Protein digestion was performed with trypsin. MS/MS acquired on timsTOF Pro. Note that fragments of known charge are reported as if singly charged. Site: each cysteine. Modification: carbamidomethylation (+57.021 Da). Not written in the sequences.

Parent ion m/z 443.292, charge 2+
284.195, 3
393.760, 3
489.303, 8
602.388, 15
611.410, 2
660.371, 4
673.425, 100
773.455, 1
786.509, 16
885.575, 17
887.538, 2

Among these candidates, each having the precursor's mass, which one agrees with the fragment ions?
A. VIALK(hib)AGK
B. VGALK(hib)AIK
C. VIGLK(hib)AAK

A
Matched b and y ions stand at 7 for A, 2 for B and 3 for C.

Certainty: 0.85
Annotation: 673.425 -> y6 | 885.575 -> parent | 786.509 -> y7 | 602.388 -> y5 | 489.303 -> y4 | 393.760 -> y7(2+) | 284.195 -> b3 | 611.410 -> b5